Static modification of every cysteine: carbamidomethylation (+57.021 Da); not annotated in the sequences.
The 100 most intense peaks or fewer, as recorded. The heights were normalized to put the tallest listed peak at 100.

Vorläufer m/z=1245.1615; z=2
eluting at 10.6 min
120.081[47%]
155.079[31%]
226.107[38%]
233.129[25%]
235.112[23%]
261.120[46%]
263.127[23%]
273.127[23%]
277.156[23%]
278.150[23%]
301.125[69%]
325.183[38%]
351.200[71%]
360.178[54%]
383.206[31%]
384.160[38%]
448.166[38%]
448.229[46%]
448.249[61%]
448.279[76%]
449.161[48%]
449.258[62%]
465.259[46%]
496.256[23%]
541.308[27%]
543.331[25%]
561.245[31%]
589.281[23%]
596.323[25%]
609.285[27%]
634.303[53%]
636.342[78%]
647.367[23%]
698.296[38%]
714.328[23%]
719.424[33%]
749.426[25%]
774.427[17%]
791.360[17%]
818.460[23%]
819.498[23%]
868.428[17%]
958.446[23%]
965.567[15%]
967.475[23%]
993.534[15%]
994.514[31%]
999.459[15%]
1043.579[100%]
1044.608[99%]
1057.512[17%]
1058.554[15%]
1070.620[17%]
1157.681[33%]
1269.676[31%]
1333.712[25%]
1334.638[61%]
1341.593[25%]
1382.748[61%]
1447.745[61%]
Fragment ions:
- y3 +GFK, 351.200
- y4 +P, 448.249
- y8, 818.460
- y10 +PQ, 1043.579
- b2 +NW, 301.125
- b3 +M(ox), 448.166
- b4 +I, 561.245
- b5 +H, 698.296
- b8 +PYV, 1057.512
- y2-NH3, 277.156
- b3-CH4SO, 384.160
- b5-CH4SO, 634.303
- internal-PQV, 325.183
- imm F, 120.081
Leading candidate: NWM(ox)IHPYVYLIPQVGTLPGFK
How sure: 90%
Alternatives: none found
Modifications: oxidation on M3
Chemical formula: C121H177N27O28S
Theoretical neutral mass: 2488.2977 Da
Bond coverage: 9 of 20
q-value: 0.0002
Taxon: Helicobacter pylori
Measured neutral mass: 2488.308 Da
Order taken from the database: N1-W2, P6-V8, Y9-I11, P12-Q13, V14-L17, G19-K21

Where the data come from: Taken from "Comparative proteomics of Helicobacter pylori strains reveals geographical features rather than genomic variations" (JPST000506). Bacterial cell lysates digested with trypsin, with phosphopeptide analysis; LC-MS/MS on Q Exactive and TripleTOF 5600 instruments. Sample conditions: organism: Helicobacter pylori. The protease here was trypsin.